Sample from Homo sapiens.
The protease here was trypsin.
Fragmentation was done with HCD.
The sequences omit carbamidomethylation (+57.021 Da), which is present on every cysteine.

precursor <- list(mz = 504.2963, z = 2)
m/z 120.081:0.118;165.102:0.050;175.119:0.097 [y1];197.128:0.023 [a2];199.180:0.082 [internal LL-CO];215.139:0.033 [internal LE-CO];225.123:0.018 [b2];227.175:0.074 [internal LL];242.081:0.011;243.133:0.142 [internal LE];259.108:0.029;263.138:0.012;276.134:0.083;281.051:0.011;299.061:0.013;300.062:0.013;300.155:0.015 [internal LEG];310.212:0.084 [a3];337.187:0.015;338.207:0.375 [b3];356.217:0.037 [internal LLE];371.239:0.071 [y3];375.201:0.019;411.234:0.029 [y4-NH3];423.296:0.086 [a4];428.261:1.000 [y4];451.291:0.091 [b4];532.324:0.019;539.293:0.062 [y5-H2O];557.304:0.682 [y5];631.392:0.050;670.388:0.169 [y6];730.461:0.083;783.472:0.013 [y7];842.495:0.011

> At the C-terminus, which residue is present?
Arginine (R)

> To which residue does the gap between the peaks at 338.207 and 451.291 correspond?
The difference is 113.084, which corresponds to leucine or isoleucine (L/I), residue mass 113.084.

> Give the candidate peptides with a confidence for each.
(pyro)-QLLLEGPVR (high)

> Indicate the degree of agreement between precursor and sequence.
The computed m/z is 504.2978; the error is therefore -3.1 ppm.

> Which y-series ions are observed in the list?
y1, y3, y4, y5, y6 and y7.

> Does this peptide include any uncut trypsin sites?
Zero.